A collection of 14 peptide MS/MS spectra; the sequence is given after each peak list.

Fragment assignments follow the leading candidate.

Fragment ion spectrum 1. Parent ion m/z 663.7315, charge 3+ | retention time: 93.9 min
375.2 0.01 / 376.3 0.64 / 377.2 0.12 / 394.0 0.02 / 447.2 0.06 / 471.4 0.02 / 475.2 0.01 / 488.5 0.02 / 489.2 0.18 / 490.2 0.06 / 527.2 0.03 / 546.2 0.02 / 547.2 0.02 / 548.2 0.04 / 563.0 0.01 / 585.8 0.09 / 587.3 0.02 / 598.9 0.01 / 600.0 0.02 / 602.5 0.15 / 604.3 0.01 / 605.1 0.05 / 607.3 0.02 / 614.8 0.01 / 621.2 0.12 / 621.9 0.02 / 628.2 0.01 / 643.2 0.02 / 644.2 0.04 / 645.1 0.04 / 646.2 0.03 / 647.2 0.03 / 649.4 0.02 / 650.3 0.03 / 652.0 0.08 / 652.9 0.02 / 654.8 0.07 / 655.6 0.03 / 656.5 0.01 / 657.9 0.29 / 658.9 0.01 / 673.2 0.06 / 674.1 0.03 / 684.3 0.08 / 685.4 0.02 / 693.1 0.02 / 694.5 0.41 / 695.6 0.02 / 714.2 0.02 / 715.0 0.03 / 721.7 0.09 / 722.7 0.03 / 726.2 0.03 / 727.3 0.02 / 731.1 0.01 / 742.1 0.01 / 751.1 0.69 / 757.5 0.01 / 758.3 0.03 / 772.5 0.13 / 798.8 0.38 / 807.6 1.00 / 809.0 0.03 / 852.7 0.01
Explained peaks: y1 376.3, y1 iso1 377.2, y2 489.2, y2 iso1 490.2, y3 or b9(2+) 602.5, parent-H2O(3+) 657.9, b11(2+) 694.5, b5 726.2, b12(2+) 751.1, b13(2+) 807.6
Top hit: [TMT6plex]-GPQTLSFQDIALLK[TMT6plex] - 90%

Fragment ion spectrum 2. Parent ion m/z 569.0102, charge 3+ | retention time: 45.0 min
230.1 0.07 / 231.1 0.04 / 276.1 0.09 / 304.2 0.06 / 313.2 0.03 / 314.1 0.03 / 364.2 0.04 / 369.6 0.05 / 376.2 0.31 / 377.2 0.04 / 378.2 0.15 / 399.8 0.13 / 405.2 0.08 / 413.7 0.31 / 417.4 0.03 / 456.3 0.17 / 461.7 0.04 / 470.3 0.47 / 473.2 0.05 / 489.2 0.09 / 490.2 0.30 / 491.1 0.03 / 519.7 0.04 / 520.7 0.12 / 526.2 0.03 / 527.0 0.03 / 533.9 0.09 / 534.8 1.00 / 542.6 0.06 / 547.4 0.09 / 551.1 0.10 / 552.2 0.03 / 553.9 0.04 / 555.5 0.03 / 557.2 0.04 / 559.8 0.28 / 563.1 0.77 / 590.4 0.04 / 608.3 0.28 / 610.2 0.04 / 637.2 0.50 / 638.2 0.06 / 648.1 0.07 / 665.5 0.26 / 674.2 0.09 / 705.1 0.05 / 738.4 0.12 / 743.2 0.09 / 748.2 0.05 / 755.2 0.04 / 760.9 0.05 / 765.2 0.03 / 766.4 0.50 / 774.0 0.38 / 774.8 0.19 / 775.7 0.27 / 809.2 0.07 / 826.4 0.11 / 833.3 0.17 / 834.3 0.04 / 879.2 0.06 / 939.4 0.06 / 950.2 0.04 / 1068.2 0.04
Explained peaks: b3(2+) 314.1, y1 376.2, y1 iso1 377.2, b4(2+) 378.2, b5-NH3(2+) or b5-H2O(2+) 405.2, b5(2+) 413.7, b6(2+) 470.3, y2-NH3 473.2, y2 490.2, y2 iso1 491.1, b7(2+) 534.8, parent-H2O(3+) 563.1, b8(2+) 608.3, y3 637.2, y3 iso1 638.2, b9(2+) 665.5, b4-NH3 738.4, y4 766.4, b5 826.4, b6 939.4
Top hit: [TMT6plex]-RQLQAIEFNK[TMT6plex] - 99%

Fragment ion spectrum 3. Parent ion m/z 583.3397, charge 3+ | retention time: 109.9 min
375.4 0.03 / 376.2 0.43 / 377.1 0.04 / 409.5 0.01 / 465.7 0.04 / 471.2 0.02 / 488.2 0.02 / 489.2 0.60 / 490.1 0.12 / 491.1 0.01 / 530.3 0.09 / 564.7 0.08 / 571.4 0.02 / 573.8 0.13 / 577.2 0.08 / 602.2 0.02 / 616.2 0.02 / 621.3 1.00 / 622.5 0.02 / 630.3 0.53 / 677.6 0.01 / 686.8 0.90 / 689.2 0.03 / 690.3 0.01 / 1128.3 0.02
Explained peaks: y1 376.2, y1 iso1 377.1, b7(2+) 465.7, y2-H2O 471.2, y2 489.2, y2 iso1 490.1, b8(2+) or y8(2+) 530.3, b9-H2O(2+) 564.7, b9(2+) 573.8, parent-H2O(3+) 577.2, y3 602.2, b10-H2O(2+) 621.3, b10(2+) 630.3, b11(2+) 686.8, b4 689.2, b4 iso1 690.3, b9-H2O 1128.3
Top hit: [TMT6plex]-GC[Carbamidomethyl]LEAGLESLLK[TMT6plex] - 90%

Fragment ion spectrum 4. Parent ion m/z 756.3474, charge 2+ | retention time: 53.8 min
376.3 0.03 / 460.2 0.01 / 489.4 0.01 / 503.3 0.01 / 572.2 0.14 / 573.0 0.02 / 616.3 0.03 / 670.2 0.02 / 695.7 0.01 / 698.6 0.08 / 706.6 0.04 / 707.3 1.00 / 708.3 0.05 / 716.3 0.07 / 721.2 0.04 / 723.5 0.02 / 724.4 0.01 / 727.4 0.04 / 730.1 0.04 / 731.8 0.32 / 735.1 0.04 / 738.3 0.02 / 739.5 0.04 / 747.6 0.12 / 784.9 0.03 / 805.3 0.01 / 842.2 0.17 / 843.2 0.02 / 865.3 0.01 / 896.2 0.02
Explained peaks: b3-H3PO4 572.2, b3-H3PO4 iso1 573.0, y6 616.3, b3 670.2, parent-H3PO4(2+) 707.3, y7-H2O 727.4, y8 842.2, y8 iso1 843.2, b5 896.2
Top hit: [TMT6plex]-C[Carbamidomethyl]LS[Phospho]PEGVNGNR - 90%

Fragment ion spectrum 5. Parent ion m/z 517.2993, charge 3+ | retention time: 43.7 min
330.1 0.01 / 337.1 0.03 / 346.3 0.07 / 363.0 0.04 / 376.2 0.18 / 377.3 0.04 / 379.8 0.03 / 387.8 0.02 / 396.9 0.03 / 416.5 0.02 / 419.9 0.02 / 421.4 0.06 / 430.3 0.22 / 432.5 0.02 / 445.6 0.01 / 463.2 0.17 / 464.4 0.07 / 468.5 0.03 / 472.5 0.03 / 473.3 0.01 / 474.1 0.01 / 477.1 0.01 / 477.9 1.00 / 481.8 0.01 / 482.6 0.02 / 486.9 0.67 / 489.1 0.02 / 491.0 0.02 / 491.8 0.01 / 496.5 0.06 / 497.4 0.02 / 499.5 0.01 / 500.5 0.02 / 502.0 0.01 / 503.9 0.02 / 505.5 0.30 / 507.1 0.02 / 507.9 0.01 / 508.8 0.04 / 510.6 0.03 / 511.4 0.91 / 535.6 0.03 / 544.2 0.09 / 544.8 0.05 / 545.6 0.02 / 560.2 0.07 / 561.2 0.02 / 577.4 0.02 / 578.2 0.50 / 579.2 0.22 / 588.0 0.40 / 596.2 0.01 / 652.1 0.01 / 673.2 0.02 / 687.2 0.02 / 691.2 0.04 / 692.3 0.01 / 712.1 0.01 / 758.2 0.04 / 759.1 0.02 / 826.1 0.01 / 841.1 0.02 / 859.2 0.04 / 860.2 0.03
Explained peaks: y1 376.2, y1 iso1 377.3, b6(2+) 430.3, y2 463.2, b7-H2O(2+) 477.9, b7(2+) 486.9, parent-H2O(3+) 511.4, b8(2+) 544.2, y3-H2O 560.2, y3 578.2, y3 iso1 579.2, b9(2+) 588.0, y4-H2O 673.2, y4 691.2, y4 iso1 692.3, b5 758.2, b5 iso1 759.1, b6 859.2
Top hit: [TMT6plex]-ELSQATIDSK[TMT6plex] - 99%

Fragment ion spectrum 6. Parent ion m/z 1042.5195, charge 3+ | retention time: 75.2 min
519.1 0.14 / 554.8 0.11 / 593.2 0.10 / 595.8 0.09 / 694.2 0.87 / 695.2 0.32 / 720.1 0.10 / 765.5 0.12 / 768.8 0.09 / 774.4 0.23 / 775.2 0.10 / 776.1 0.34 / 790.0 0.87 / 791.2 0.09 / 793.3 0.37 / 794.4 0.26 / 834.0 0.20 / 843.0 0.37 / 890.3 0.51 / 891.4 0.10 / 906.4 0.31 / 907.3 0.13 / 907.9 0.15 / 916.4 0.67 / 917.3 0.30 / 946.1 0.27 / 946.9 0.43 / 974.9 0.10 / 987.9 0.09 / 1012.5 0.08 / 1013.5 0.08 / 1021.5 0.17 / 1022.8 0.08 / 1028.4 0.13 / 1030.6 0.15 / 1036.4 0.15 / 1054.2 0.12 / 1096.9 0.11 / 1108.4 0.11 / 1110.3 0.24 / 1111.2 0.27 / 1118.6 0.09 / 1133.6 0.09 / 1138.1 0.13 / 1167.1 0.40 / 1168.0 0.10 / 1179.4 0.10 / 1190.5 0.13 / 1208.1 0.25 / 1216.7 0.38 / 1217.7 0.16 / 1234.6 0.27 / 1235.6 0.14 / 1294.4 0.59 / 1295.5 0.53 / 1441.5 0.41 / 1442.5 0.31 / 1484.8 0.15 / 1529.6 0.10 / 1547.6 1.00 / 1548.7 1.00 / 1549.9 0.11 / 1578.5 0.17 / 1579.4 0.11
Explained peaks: b8(2+) 554.8, y3 593.2, y4 694.2, y4 iso1 695.2, b4 720.1, y12(2+) 774.4, b12(2+) 790.0, y5 793.3, y13(2+) 843.0, b6 890.3, b6 iso1 891.4, y6 906.4, y6 iso1 907.3, y14(2+) 916.4, b15(2+) 946.9, b16-H2O(2+) 987.9, b8 1108.4, b18(2+) 1110.3, y18(2+) 1118.6, y8 1133.6, b19(2+) 1167.1, b9 1179.4, b20(2+) 1216.7, y9 1234.6, y9 iso1 1235.6, b10 1294.4, b10 iso1 1295.5, b11 1441.5, b11 iso1 1442.5, y12 1547.6, y12 iso1 1548.7, b12 1578.5, b12 iso1 1579.4
Top hit: [TMT6plex]-C[Carbamidomethyl]SNEAVFAADFHPTDTNIIVTC[Carbamidomethyl]GK[TMT6plex] - 99%

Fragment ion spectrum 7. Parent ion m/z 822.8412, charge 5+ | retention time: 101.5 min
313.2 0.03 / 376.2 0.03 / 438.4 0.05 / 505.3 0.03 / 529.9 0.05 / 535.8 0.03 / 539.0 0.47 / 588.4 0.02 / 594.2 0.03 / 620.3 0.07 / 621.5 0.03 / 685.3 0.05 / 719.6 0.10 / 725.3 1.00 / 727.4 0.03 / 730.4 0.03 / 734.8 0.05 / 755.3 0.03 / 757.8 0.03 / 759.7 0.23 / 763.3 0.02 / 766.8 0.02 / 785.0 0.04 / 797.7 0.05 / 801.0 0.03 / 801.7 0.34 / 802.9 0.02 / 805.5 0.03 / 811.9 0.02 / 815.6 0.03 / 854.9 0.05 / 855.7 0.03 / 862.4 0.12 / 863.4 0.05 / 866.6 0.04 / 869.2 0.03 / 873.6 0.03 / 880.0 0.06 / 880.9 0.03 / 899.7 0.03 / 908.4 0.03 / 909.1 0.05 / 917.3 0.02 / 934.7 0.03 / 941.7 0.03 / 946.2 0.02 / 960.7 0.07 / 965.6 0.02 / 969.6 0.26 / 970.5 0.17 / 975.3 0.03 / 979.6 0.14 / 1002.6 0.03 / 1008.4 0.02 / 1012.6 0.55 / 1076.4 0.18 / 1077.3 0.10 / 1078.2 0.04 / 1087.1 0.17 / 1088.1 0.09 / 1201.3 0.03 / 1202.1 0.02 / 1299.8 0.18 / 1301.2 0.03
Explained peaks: y1 376.2, y2 505.3, y7(2+) 539.0, y3 620.3, y16-H2O(3+) 759.7, y15(2+) 969.6, y6 979.6, y7 1076.4, y7 iso1 1077.3, b16(2+) 1087.1
Top hit: [TMT6plex]-AASAFFTYVSLNQEGK[TMT6plex]PMPVPQLVPETEDEK[TMT6plex] - 99%

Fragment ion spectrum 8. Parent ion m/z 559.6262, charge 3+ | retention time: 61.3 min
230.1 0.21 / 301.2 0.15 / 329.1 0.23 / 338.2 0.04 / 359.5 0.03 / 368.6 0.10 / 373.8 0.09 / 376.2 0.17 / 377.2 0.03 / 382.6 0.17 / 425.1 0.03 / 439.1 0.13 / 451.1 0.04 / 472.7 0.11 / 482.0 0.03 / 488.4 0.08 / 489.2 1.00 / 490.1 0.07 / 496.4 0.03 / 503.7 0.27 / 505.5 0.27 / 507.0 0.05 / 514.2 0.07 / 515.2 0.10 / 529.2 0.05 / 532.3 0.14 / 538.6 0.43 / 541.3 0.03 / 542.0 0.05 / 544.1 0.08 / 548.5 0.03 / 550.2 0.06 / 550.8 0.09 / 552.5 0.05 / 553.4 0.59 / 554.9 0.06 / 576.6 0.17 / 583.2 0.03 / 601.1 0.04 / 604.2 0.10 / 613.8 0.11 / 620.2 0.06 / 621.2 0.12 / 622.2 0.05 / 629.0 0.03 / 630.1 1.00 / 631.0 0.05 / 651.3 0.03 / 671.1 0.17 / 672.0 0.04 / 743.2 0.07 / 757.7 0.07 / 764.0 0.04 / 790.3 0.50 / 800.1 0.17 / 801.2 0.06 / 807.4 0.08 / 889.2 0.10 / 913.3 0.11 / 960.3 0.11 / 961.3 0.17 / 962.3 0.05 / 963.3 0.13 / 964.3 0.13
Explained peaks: b3(2+) 301.2, b4(2+) 382.6, b5(2+) 439.1, y3 451.1, b6(2+) 503.7, b2 514.2, b7(2+) 532.3, y8(2+) 538.6, parent-H2O(3+) 553.4, b3-H2O 583.2, b3 601.1, b8(2+) 613.8, y5 671.1, y5 iso1 672.0, y6 800.1, y6 iso1 801.2, y7 913.3
Top hit: [TMT6plex]-FHSYLEGYIYR - 99%

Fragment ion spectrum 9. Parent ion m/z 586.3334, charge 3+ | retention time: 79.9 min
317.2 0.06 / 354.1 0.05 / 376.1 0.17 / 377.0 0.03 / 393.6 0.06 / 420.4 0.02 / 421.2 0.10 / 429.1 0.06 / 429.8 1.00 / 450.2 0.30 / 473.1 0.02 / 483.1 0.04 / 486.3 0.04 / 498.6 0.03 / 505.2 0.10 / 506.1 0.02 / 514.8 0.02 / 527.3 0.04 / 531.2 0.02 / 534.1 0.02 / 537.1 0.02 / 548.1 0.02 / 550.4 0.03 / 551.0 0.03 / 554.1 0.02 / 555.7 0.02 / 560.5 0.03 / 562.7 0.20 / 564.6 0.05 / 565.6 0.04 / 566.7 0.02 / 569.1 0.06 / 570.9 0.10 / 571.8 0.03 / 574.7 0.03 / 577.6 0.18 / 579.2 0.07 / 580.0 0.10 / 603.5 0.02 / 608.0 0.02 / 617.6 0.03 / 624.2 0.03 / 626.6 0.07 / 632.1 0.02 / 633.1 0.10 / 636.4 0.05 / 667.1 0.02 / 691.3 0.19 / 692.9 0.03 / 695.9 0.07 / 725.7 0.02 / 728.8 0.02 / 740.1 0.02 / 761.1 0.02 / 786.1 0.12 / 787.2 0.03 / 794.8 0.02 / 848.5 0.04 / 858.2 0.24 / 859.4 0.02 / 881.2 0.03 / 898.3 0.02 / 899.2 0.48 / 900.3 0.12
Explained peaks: y1 376.1, y1 iso1 377.0, y6(2+) 429.8, b6(2+) 450.2, y2 505.2, y2 iso1 506.1, b9(2+) 562.7, parent-H2O(3+) 580.0, b10(2+) 626.6, y3 633.1, b11(2+) 691.3, y11(2+) 728.8, b5 786.1, b5 iso1 787.2, y6 858.2, y6 iso1 859.4, b6 899.2, b6 iso1 900.3
Top hit: [TMT6plex]-AELDQLPGAQEK[TMT6plex] - 99%

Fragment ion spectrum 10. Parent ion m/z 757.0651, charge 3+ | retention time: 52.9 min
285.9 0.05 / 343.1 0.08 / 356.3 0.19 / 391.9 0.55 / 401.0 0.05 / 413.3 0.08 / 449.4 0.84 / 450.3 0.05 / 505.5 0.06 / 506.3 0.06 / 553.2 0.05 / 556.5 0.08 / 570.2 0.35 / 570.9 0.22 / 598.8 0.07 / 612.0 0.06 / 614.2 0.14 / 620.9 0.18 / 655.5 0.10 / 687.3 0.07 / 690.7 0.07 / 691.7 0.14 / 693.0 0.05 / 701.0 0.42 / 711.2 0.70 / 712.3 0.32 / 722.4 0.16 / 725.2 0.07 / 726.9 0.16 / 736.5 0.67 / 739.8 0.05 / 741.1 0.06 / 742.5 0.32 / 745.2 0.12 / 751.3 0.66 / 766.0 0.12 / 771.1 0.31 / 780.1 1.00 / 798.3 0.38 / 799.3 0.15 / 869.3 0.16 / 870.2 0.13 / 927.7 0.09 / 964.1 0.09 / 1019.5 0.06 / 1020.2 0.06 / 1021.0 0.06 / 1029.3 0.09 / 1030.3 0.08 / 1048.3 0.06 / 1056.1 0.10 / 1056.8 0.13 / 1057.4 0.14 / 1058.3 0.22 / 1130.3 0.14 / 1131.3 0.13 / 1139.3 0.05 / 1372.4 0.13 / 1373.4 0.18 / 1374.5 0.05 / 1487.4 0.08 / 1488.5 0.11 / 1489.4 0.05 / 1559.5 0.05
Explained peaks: b1 343.1, y7(2+) 356.3, b5(2+) 391.9, b6(2+) 449.4, b7(2+) 505.5, b3-NH3 553.2, b3 570.2, y6 614.2, b9(2+) 620.9, b10-H2O(2+) 691.7, b10(2+) 701.0, y7 711.2, y7 iso1 712.3, b11(2+) 736.5, parent-H2O(3+) 751.3, b12(2+) 780.1, y8 798.3, y8 iso1 799.3, y9 869.3, y18(2+) 964.1, b17(2+) 1019.5, y10 1029.3, y11 1130.3, y11 iso1 1131.3, b8 1139.3, y13 1372.4, y14 1487.4
Top hit: [TMT6plex]-LARPDDLETC[Carbamidomethyl]ASPPTLAGR - 99%

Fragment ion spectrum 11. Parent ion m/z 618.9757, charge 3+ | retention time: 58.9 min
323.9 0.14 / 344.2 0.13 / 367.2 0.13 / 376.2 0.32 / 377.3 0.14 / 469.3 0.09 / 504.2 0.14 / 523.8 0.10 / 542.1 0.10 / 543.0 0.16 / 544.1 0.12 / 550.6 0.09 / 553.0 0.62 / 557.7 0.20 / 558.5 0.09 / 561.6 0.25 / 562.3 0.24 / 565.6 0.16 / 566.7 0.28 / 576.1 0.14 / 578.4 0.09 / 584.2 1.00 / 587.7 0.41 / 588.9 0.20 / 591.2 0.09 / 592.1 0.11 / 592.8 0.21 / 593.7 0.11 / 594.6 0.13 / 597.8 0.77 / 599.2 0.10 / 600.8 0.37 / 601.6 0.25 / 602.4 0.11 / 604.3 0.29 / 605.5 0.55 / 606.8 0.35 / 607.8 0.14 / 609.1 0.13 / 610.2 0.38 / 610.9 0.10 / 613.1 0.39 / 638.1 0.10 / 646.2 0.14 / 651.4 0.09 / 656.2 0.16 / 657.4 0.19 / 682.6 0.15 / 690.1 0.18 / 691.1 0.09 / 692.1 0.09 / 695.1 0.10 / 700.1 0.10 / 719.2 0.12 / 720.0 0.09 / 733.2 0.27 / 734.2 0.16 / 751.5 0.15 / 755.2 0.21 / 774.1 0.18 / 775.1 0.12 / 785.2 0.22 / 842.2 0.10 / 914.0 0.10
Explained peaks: b1 344.2, y8(2+) 600.8, parent-H2O(3+) 613.1, y5 785.2
Top hit: [TMT6plex]-NPSQVWEFYHYR - 90%

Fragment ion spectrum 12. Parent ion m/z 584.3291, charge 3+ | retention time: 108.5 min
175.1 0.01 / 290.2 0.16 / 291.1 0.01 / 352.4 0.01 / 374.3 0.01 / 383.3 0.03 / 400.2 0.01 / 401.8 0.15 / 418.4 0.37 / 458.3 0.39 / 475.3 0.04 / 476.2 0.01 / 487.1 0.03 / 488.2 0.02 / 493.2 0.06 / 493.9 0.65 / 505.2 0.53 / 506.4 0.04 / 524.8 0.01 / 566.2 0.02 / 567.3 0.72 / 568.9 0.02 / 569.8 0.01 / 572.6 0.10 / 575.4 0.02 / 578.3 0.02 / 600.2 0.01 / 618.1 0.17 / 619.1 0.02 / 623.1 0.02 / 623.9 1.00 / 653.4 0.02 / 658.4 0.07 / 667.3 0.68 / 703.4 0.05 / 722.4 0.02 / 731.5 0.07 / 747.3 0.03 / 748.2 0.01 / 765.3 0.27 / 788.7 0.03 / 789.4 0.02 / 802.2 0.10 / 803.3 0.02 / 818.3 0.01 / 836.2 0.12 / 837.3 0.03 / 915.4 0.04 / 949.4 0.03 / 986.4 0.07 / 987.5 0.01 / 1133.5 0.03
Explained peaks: y2 290.2, y6(2+) 383.3, b5(2+) 401.8, y3 or y7(2+) 418.4, b6(2+) 458.3, y8(2+) 475.3, y4-H2O 487.1, b7(2+) 493.9, y4 505.2, y4 iso1 506.4, b8(2+) 567.3, b3 575.4, parent-H2O(3+) 578.3, y5 618.1, y5 iso1 619.1, b9(2+) 623.9, b10-H2O(2+) 658.4, b10(2+) 667.3, b4 703.4, b11-H2O(2+) 722.4, b11(2+) 731.5, y6-H2O 747.3, y6-H2O iso1 748.2, y6 765.3, b5 802.2, b5 iso1 803.3, y7 836.2, y7 iso1 837.3, b6 915.4, y8 949.4, b7 986.4, b7 iso1 987.5, b8 1133.5
Top hit: [TMT6plex]-TLMQVLAFLSQDR - 99%

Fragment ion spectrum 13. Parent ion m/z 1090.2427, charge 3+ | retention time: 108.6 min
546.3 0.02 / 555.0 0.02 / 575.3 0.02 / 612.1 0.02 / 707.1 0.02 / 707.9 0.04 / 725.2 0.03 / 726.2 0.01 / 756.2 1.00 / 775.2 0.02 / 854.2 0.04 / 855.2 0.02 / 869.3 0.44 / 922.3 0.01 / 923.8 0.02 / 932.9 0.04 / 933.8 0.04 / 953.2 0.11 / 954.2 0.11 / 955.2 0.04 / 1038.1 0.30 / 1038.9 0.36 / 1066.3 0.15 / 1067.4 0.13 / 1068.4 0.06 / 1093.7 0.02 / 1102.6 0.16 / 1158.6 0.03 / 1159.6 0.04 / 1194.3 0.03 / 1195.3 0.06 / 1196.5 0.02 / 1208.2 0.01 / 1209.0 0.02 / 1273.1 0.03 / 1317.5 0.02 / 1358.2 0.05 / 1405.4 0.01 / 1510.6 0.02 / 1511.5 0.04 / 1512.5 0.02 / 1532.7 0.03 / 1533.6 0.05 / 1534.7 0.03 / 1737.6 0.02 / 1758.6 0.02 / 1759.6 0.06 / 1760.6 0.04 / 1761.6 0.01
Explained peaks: b5 555.0, b6 612.1, b7 725.2, b7 iso1 726.2, y12(2+) 756.2, b8 854.2, b8 iso1 855.2, y14(2+) 869.3, y15(2+) 932.9, b9 953.2, y17(2+) 1038.1, b10 1066.3, y18(2+) 1102.6, y19(2+) 1158.6, b11 1194.3, y12 1510.6, b14 1532.7, b16 1758.6
Top hit: [Acetyl]-AC[Carbamidomethyl]PALGLEVLQPLQPEPPPEPAFAEAQK[TMT6plex] - 99%

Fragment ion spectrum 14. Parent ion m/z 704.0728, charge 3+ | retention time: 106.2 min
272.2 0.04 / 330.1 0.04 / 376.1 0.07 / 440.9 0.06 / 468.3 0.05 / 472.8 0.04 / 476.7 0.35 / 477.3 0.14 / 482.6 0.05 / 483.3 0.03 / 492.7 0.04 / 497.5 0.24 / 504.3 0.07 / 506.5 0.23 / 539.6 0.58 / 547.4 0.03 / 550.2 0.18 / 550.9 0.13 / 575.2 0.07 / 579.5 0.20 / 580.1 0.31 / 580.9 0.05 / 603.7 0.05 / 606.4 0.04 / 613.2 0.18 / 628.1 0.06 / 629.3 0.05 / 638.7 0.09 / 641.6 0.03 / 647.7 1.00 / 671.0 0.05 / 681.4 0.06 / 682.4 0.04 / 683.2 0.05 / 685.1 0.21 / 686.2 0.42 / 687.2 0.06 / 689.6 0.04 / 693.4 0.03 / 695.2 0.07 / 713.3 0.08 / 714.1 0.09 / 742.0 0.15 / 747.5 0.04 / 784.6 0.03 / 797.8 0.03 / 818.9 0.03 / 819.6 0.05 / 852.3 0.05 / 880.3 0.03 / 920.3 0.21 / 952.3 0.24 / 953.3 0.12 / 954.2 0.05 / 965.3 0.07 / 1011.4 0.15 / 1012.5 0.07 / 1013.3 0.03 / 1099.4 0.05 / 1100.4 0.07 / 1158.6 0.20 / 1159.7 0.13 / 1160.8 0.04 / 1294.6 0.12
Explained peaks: y2 272.2, y9(2+) 476.7, b7(2+) 506.5, y10(2+) 550.2, b8(2+) 580.1, y5 628.1, b10-H2O(2+) 647.7, y6 685.1, b11(2+) 713.3, b12(2+) 742.0, b6-H2O 880.3, b15(2+) 920.3, y9 952.3, y9 iso1 953.3, b7 1011.4, b7 iso1 1012.5, y10 1099.4, b8 1158.6, b8 iso1 1159.7, b10-H2O 1294.6
Top hit: [TMT6plex]-LQILNSIFPGIGC[Carbamidomethyl]PVPR - 90%

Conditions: Species: Mus musculus. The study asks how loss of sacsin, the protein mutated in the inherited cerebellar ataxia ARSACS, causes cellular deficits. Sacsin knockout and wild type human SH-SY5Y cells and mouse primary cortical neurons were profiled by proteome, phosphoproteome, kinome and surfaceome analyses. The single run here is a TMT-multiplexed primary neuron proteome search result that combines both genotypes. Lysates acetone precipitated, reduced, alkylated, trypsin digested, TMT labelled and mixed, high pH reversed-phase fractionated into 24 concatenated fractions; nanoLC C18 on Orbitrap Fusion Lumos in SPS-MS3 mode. Peptides were produced with trypsin as the protease. Which fragmentation method? CID. The fragment scans are low resolution (about ±0.5 m/z).